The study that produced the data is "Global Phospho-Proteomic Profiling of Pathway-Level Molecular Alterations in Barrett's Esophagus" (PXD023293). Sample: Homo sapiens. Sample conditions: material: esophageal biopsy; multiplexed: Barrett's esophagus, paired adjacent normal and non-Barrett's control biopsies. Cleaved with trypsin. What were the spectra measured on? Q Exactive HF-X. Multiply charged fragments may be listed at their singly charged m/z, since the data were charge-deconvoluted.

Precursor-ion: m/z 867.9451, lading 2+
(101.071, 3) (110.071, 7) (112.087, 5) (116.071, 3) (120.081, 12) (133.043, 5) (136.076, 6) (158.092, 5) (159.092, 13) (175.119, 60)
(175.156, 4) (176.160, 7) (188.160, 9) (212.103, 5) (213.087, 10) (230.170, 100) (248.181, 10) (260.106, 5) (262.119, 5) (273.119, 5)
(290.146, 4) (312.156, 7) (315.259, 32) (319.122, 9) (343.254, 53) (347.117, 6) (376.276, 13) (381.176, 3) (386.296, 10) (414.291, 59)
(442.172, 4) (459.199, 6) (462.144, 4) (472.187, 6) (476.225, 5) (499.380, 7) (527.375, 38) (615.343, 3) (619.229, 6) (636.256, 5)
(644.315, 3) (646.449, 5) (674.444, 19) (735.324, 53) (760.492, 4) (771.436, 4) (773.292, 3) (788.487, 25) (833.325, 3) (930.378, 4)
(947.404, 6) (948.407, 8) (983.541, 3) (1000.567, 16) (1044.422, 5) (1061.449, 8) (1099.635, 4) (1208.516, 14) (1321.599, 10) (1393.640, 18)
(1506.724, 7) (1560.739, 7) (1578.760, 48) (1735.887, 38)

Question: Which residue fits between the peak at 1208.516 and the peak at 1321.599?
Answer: Peak-to-peak difference 113.083; matches leucine or isoleucine (L/I), residue mass 113.084.

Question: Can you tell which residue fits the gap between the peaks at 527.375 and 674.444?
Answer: Observed difference: 147.069. Matching residue: phenylalanine (F). Residue mass: 147.068.

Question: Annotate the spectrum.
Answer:
112.087,imm. R-17
120.081,imm. F
133.043,imm. C(cam)
158.092,y1-17
159.092,imm. W
175.119,y1
212.103,int NP
213.087,int PD
230.170,whole tag
260.106,int VC[Carbamidomethyl]
262.119,int FN
273.119,y2-17
290.146,y2
312.156,int PDV
315.259,a1
319.122,int C[Carbamidomethyl]W-28
343.254,b1
347.117,int C[Carbamidomethyl]W
386.296,a2
414.291,b2
459.199,y3-17
462.144,int C[Carbamidomethyl]WD
472.187,int PDVC[Carbamidomethyl]
476.225,y3
499.380,a3
527.375,b3
619.229,y4-17
636.256,y4
646.449,a4
674.444,b4
735.324,y5
760.492,a5
773.292,int PDVC[Carbamidomethyl]WD
788.487,b5
833.325,y6-17
930.378,y7-17
947.404,y7
983.541,b7-17
1000.567,b7
1044.422,y8-17
1061.449,y8
1099.635,b8
1208.516,y9
1321.599,y10

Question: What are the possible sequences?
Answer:
1) [TMT6plex]-LALFNPDVC[Carbamidomethyl]WDR: 99%

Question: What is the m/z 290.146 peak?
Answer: mz=290.146; ion=y2; description=the last 2 residues (DR), charge 1+

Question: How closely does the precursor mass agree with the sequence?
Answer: m/z (calc) = 867.9454; error = -0.3 ppm.